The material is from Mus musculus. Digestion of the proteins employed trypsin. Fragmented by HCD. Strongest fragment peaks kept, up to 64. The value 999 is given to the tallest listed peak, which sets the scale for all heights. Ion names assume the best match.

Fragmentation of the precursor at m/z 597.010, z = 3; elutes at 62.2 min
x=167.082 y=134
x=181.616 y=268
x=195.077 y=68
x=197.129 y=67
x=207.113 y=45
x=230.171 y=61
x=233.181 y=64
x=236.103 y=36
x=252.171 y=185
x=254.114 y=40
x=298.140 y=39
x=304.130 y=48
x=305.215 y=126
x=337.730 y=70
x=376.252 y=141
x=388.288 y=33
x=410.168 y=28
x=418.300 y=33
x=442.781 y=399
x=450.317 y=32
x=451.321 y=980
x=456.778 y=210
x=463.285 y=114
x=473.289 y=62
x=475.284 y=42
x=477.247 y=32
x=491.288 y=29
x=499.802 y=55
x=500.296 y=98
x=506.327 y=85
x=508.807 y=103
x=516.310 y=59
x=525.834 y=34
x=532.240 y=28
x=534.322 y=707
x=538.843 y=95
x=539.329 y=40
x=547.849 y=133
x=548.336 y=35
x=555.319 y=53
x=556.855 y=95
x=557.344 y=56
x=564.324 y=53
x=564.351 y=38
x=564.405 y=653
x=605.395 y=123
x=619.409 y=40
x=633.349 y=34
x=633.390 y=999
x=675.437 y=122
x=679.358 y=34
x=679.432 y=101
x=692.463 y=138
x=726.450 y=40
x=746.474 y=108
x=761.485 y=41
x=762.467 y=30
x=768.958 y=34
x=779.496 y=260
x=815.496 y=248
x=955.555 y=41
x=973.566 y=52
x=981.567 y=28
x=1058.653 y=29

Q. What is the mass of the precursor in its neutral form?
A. 1788.008 Da. Working: subtract the proton mass 1.00728 from the m/z, then multiply by 3.

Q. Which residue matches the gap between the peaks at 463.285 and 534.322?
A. Difference 71.037, in line with alanine (A) (residue mass 71.037).

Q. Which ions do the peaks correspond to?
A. cleaved tag at 305.22, b(1) at 376.25, y(1) at 451.32, b(2) at 463.29, y(6)-H3PO4++ at 473.29, a(3) at 506.33, b(3)-H2O at 516.31, b(3) at 534.32, precursor-H3PO4+++ at 564.35, y(2) at 564.41, a(4) at 605.40, b(4) at 633.39, y(3)-NH3 at 675.44, y(3) at 692.46, b(5) at 746.47, y(4)-H2O at 761.49, y(4)-NH3 at 762.47, y(4) at 779.50, b(6)-H3PO4 at 815.50, y(7)-H3PO4 at 1058.65

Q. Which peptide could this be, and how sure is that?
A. [TMTpro]-ASAVIS[Phospho]PSQLK[TMTpro] [0.99]